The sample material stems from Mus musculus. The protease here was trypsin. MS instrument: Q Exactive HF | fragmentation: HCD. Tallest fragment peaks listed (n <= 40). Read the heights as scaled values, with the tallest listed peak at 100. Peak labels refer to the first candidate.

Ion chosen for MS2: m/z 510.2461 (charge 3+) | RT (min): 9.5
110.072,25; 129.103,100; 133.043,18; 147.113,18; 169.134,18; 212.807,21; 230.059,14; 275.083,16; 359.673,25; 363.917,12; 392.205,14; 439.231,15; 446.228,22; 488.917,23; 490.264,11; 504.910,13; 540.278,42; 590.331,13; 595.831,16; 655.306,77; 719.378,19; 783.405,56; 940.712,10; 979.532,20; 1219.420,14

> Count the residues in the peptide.
Its length is 12 residues.

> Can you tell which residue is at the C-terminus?
Arginine, i.e. R.

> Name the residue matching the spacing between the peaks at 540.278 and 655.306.
It works out to 115.028, which fits aspartate (D) (residue mass 115.027).

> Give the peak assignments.
439.231: y3+ +TYR
540.278: y4+ +T
655.306: y5+ +D
783.405: y6+ +K
392.205: y6++
979.532: y8+ +PV
490.264: y8++
275.083: b2+ +C[+57.0215]N
133.043: a1+
488.917: p-CH4SO+++
446.228: internal-KDTT

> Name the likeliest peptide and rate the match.
C[+57.0215]NKM[+15.9949]PVKDTTYR
Est. probability: 0.99
Runners-up: none

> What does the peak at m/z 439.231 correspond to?
The identity of the m/z 439.231 peak is y3+: the last 3 residues (TYR), charge 1+.

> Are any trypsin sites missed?
2 missed: after K3 and K7.

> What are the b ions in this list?
b2.

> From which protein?
Titin (Ttn, A2ASS6), residues 15721 to 15732.